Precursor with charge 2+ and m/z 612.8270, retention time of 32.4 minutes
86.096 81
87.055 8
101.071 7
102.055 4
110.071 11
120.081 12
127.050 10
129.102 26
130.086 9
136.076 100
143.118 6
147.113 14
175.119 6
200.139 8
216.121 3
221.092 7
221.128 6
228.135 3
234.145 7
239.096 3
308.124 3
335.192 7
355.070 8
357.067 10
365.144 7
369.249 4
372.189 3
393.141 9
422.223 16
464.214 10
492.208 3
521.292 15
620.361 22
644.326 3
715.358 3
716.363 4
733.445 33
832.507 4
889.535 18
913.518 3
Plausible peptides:
* N[Deamidated]GYGVIVVSTSK [0.98]
Mods: deamidation on N1; Calculated mass: 1223.6398 Da; Precursor error: -0.3 ppm; Matched intensity: 76%; Backbone bonds with an ion: 9 of 11; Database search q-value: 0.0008; Protein: Small ribosomal subunit protein uS8 (rpsH, P66621); Taxon: Helicobacter pylori; Measured neutral mass: 1223.639 Da; Stretches of unproven order: N1-Y3
Marked peaks:
mz,ion
86.096,immonium L/I
129.102,y1-H2O
130.086,y1-NH3
136.076,immonium Y
147.113,y1
221.092,int. GY
234.145,y2
308.124,a3
335.192,y3
365.144,a4
369.249,int. GVIV
393.141,b4
422.223,y4
464.214,a5
492.208,b5
521.292,y5
620.361,y6
733.445,y7
832.507,y8
889.535,y9

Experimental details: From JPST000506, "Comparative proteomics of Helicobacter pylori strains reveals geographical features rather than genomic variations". Sample details: organism: Helicobacter pylori. The peptides come from proteins digested with trypsin.